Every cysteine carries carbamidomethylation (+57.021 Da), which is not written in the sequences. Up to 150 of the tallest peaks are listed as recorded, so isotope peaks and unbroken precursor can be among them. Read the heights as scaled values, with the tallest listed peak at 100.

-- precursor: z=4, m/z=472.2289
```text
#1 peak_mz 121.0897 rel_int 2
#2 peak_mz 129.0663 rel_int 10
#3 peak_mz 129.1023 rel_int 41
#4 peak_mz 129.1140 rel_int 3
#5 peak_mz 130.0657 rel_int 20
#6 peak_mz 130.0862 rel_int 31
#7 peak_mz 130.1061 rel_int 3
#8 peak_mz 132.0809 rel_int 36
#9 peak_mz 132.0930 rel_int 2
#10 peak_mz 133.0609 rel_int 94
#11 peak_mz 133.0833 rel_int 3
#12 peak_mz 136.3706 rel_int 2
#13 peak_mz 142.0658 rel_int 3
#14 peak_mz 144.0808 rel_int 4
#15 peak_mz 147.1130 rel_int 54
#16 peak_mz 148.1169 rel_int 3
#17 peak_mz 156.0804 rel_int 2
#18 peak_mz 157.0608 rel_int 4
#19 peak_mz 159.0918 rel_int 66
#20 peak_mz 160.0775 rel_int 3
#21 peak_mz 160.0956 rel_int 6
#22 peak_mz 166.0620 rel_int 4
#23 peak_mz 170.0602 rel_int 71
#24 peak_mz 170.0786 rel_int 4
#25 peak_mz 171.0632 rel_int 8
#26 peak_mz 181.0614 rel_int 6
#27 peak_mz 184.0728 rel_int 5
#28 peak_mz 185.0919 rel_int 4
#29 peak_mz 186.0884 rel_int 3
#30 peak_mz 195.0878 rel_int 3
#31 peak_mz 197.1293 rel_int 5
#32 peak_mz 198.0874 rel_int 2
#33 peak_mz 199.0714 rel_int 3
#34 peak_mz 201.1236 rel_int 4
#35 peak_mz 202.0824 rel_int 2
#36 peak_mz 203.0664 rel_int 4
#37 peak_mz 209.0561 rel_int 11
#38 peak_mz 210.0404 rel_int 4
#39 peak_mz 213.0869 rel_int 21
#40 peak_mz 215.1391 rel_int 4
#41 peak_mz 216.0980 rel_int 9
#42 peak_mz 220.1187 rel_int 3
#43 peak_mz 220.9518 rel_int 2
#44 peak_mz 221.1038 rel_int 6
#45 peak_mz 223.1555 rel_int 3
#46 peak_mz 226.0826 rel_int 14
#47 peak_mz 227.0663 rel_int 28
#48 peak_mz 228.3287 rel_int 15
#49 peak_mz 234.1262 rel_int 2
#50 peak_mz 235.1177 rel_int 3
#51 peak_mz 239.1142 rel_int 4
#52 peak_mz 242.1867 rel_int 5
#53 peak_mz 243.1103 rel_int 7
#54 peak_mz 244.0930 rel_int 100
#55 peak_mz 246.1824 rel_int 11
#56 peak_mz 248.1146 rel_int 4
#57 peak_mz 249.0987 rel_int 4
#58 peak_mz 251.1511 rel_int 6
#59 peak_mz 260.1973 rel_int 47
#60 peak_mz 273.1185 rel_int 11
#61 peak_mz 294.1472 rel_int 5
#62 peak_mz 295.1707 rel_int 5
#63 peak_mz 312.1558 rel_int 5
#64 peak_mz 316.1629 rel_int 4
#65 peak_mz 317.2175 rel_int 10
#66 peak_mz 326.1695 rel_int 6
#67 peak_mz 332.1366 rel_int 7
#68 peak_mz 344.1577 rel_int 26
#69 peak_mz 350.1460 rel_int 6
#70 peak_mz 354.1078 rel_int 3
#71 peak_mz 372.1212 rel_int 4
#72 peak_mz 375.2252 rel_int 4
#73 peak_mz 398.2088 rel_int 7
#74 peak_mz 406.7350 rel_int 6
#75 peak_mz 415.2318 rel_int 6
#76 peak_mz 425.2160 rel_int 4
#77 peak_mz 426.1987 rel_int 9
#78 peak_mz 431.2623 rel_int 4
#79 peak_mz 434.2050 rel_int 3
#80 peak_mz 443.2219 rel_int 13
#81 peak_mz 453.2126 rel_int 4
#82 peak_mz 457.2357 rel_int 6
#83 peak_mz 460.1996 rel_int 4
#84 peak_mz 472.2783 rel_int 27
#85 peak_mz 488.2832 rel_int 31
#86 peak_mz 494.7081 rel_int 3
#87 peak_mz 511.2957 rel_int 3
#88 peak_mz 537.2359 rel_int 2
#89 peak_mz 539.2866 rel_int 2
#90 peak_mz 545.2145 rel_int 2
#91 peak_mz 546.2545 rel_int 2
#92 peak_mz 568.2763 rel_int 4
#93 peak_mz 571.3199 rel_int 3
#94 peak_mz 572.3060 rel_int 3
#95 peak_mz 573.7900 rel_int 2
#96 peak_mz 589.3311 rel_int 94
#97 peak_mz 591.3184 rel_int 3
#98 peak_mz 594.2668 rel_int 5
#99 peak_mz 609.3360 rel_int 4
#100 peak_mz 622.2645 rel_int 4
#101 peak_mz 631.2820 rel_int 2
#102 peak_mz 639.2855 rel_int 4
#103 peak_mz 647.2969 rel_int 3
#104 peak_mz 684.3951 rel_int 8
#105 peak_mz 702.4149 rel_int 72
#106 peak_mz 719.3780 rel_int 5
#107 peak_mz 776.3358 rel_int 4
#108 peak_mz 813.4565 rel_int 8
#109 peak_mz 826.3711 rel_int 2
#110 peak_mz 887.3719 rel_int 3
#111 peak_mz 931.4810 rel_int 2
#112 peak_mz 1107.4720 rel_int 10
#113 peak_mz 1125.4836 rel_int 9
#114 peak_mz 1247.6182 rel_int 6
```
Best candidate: WSDIHTTNGHQHPDLK [90%]
Chemical formula: C82H120N26O26; Precursor mass error: -0.1 ppm; Matched intensity: 22%; Bond coverage: 7 of 15; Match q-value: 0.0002; Protein: Factor H binding protein-like C-terminal domain-containing protein (NCTC10529_01327, A0AAX2J5H2); Position in protein: 273-288; Species: Kingella kingae; Order not fixed by the main ion series: W1-H5, T7-N8, G9-Q11, H12-P13
Peak assignments: y1-H2O 129.10, y1-NH3 130.09, y1 147.11, y1 13C 148.12, Imm-W 159.09, Imm-W 13C 160.10, y2-H2O 242.19, y2 260.20, y3 375.23, y8-H2O^2 457.24, y10^2 573.79, y5 609.34, b5 639.29, y6-H2O 719.38, y8 931.48, y11 1247.62

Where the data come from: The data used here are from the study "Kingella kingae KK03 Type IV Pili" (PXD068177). The sample originates from Kingella kingae PYKK081. Proteomic identification of proteins in purified type IV pili from wild-type Kingella kingae strain KK03, used to find the minor pilins that make up the pilus. A single pilus preparation was analysed; the rest of the study used genetics, adherence, motility and transformation assays. Sample conditions: strain: KK03; genotype: wild type; material: purified type IV pili; medium: chocolate agar. The proteins had been digested by trypsin. The measurements were made on Orbitrap Exploris 480.